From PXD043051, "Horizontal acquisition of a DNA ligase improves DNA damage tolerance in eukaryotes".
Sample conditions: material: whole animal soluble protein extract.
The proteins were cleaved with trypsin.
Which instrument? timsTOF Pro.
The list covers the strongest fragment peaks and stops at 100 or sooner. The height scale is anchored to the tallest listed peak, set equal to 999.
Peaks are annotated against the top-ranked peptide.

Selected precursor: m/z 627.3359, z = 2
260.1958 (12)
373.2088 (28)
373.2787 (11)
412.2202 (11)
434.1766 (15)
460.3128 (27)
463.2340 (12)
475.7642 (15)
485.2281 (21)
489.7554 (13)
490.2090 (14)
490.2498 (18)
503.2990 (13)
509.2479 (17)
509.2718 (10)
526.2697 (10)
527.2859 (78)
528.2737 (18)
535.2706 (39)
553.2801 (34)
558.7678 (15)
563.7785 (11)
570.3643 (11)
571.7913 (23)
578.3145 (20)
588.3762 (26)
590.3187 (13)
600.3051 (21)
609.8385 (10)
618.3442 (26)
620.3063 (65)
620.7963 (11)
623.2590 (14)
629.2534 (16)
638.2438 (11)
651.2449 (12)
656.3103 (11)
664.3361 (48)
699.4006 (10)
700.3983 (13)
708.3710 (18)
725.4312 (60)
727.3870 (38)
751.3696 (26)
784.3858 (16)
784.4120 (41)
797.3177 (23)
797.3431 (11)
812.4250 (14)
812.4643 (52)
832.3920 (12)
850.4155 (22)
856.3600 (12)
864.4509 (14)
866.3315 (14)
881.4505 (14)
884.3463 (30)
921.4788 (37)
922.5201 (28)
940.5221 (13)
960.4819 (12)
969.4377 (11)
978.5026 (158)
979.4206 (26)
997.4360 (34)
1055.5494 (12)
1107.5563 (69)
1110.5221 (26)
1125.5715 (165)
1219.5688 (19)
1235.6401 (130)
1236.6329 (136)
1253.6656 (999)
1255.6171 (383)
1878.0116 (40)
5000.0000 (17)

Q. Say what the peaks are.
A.
- 373.2088: y3 +PEK
- 527.2859: y5 +GP
- 664.3361: y6 +H
- 751.3696: y7 +S
- 864.4509: y8 +L
- 921.4788: y9 +G
- 1125.5715: y11 +FG
- 503.2990: b5
- 590.3187: b6 +S
- 727.3870: b7 +H
- 784.4120: b8 +G
- 881.4505: b9 +P
- 978.5026: b10 +P
- 489.7554: b10++
- 1107.5563: b11 +E
- 509.2718: y5-H2O
- 960.4819: y10-H2O
- 1253.6656: prec

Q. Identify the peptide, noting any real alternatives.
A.
1) KFGGLSHGPPEK | very high

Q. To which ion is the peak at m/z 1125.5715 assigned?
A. m/z 1125.5715 represents y11, namely the last 11 residues (FGGLSHGPPEK), charge 1+.